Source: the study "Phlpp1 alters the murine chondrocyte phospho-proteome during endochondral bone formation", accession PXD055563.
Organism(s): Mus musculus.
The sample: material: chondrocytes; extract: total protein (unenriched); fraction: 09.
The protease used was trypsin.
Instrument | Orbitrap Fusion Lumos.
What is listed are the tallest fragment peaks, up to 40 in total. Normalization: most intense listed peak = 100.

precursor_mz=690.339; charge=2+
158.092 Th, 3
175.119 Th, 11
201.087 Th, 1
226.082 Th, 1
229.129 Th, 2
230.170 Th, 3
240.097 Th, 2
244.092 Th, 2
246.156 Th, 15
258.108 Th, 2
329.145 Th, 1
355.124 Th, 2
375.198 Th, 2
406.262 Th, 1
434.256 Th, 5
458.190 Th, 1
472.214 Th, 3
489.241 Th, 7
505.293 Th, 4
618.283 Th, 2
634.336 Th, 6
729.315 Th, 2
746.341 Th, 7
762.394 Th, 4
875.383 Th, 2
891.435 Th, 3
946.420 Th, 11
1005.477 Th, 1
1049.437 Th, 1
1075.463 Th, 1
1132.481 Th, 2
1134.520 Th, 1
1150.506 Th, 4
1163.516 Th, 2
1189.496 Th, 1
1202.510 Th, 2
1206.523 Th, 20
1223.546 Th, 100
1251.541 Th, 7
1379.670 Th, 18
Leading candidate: (+304.21)-EAEQENEAR
Conf.: secure
Runners-up: none
Calculated monoisotopic mass: 1378.6649 Da | Explained intensity: 43% | Bonds covered: 8 of 8 | Observed mass: 1378.663 Da
Fragment ions:
158.092 Th, 3 = y1-NH3
175.119 Th, 11 = y1
201.087 Th, 1 = ?
226.082 Th, 1 = ?
229.129 Th, 2 = y2-NH3
230.170 Th, 3 = ?
240.097 Th, 2 = ?
244.092 Th, 2 = ?
246.156 Th, 15 = y2
258.108 Th, 2 = ?
329.145 Th, 1 = AEQ internal
355.124 Th, 2 = ?
375.198 Th, 2 = y3
406.262 Th, 1 = a1
434.256 Th, 5 = b1
458.190 Th, 1 = AEQE internal
472.214 Th, 3 = y4-NH3
489.241 Th, 7 = y4
505.293 Th, 4 = b2
618.283 Th, 2 = y5
634.336 Th, 6 = b3
729.315 Th, 2 = y6-NH3
746.341 Th, 7 = y6
762.394 Th, 4 = b4
875.383 Th, 2 = y7
891.435 Th, 3 = b5
946.420 Th, 11 = y8
1005.477 Th, 1 = b6
1049.437 Th, 1 = ?
1075.463 Th, 1 = ?
1132.481 Th, 2 = ?
1134.520 Th, 1 = b7
1150.506 Th, 4 = ?
1163.516 Th, 2 = ?
1189.496 Th, 1 = ?
1202.510 Th, 2 = ?
1206.523 Th, 20 = ?
1223.546 Th, 100 = ?
1251.541 Th, 7 = ?
1379.670 Th, 18 = prec